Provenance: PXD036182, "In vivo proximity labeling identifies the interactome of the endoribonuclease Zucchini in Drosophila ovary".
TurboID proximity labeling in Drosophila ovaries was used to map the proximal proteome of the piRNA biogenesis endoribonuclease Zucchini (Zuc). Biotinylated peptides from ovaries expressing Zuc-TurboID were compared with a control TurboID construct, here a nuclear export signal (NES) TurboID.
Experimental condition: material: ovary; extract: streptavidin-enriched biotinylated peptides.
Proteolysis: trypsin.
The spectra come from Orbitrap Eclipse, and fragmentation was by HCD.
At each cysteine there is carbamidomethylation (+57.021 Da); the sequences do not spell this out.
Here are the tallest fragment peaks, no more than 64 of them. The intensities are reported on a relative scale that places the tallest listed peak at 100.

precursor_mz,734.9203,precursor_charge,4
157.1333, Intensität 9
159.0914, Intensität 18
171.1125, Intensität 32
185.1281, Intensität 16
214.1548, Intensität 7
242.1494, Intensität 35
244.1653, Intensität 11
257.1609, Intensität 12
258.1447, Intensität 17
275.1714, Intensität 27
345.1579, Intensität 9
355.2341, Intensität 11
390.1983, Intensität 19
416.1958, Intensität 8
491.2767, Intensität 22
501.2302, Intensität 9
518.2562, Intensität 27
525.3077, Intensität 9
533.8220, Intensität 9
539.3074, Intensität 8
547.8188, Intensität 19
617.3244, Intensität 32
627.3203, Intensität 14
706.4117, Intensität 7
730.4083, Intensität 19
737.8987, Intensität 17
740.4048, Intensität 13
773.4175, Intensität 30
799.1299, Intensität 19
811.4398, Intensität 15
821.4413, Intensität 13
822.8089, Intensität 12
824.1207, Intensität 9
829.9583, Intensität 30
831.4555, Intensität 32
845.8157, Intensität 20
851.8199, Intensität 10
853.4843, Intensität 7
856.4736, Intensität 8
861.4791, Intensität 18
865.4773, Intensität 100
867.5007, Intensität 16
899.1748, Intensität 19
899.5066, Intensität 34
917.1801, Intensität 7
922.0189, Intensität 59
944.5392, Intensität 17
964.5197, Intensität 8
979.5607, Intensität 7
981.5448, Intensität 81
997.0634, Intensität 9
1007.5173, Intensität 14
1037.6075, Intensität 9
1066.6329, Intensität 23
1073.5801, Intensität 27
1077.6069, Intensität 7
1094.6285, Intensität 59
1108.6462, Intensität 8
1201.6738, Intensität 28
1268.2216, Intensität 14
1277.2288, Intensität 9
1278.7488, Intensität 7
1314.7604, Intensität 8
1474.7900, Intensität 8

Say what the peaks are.
y(2) = 275.17; y(3) = 390.20; y(4) = 518.26; y(5) = 617.32; y(6) = 730.41; y(7) = 831.46; y(8) = 944.54; y(9) = 1073.58; y(10) = 1201.67; y(11) = 1314.76; y(12) = 1474.79; y(12)++ = 737.90; y(13)++ = 773.42; y(14)++ = 829.96; y(15)++ = 865.48; y(16)++ = 922.02; y(22)+++ = 861.48; y(23)+++ = 899.17; b(2) = 171.11; b(3) = 242.15; b(4) = 355.23; b(8) = 867.50; b(9) = 981.54; b(9)++ = 491.28; b(10) = 1094.63; b(10)++ = 547.82; b(12) = 1278.75; b(18)++ = 997.06; y(2)-H2O = 257.16; y(2)-NH3 = 258.14; y(4)-NH3 = 501.23; y(14)-NH3++ = 821.44; y(15)-H2O++ = 856.47; b(9)-NH3 = 964.52; b(10)-NH3 = 1077.61; b(10)-NH3++ = 539.31; a(3) = 214.15; a(10) = 1066.63; parent+++ = 979.56; internal LA-CO = 157.13; internal LA = 185.13; internal LAC = 345.16; internal ALAC = 416.20; y(23)+++ isotope = 899.51

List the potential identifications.
GLAILRNENIIALACIKELTLVQDQK
Est. probability: 99%

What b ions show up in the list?
b2, b3, b4, b8, b9, b10, b12 and b18.

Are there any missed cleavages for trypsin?
The number of missed sites is 2: after R6 and K17.

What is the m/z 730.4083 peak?
At m/z 730.4083 the ion is y(6), which denotes the last 6 residues (LVQDQK), charge 1+.

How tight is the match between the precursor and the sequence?
Taking 734.9205 as the calculated m/z, the error equals -0.3 ppm.